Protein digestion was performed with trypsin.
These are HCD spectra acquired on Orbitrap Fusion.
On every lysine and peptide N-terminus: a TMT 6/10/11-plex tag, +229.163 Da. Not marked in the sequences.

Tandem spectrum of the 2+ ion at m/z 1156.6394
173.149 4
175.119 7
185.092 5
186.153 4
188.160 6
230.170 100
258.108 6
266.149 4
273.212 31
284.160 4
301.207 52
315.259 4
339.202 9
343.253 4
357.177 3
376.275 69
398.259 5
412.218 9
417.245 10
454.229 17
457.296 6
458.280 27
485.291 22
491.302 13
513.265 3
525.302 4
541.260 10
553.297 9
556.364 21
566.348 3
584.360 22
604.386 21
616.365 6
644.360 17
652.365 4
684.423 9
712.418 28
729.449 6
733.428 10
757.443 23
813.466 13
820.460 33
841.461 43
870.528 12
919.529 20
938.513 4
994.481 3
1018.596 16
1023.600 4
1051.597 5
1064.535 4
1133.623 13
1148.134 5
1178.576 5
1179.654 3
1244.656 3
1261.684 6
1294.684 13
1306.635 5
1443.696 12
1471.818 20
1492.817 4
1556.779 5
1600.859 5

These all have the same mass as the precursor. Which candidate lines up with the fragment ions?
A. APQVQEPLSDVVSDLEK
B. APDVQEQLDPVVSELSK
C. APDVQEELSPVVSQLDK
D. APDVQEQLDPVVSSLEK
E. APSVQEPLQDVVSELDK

E, that is, APSVQEPLQDVVSELDK. Matching b and y ions: 11 for A, 3 for B, 5 for C, 3 for D and 22 for E.

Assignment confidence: confident, 99%
Fragment assignments: 230.170 tag ion; 376.275 y1; 301.207 b1; 841.461 b6; 820.460 y5; 273.212 a1; 712.418 b5; 584.360 b4; 485.291 b3; 556.364 a4; 604.386 y3; 1471.818 y11; 919.529 y6; 454.229 int VQEP; 1018.596 y7; 813.466 a6; 1133.623 y8; 491.302 y2; 1294.684 b10; 541.260 int PSVQE; 733.428 y4; 412.218 int PSVQ; 553.297 int PLQDV; 684.423 a5; 339.202 int PLQ; 1261.684 y9; 457.296 a3; 258.108 int QE; 185.092 int PS; 1051.597 b8; 398.259 b2; 1148.134 precursor-NH3(2+); 1600.859 y12; 266.149 int PSV-H2O; 284.160 int PSV; 938.513 b7; 652.365 int PLQDVV; 1023.600 a8; 1492.817 b12; 357.177 int VQE; 1244.656 y9-NH3; 566.348 b4-H2O; 1179.654 b9